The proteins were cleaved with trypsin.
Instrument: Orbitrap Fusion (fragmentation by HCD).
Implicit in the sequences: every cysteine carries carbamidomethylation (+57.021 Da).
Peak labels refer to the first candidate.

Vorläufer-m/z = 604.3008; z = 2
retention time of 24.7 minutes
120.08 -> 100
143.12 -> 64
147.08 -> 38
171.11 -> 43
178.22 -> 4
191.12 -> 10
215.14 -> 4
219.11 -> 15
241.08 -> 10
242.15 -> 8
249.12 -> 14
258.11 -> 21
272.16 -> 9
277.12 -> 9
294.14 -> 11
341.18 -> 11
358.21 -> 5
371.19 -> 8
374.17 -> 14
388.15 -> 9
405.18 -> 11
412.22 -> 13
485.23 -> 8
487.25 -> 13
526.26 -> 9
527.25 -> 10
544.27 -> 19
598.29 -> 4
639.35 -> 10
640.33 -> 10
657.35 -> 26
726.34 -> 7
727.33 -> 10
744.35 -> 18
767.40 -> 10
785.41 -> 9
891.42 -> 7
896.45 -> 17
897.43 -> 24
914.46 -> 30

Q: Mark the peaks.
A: y2 +AG at 147.08, y3 +F at 294.14, b2 +AV at 171.11, b3 +T at 272.16, b6 +SAN at 544.27, b7 +I at 657.35, b8 +Q at 785.41, b9 +E at 914.46, y4-H2O at 405.18, b4-H2O at 341.18, b5-H2O at 412.22, b6-H2O at 526.26, b6-NH3 at 527.25, b7-H2O at 639.35, b7-NH3 at 640.33, b8-H2O at 767.40, b9-H2O at 896.45, b9-NH3 at 897.43, a2 at 143.12, int. FA-CO at 191.12, int. FA at 219.11, int. IQ at 242.15, int. EF-CO at 249.12, int. QE at 258.11, int. EF at 277.12, int. IQE at 371.19, int. TSAN at 374.17, int. NIQE at 485.23, imm. F at 120.08

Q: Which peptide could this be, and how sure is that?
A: AVTSANIQEFAG, probability 0.99

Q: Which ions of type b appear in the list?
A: b2, b3, b6, b7, b8 and b9.

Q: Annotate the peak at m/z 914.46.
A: The ion at m/z 914.46 is b9, corresponding to the first 9 residues (AVTSANIQE), charge 1+.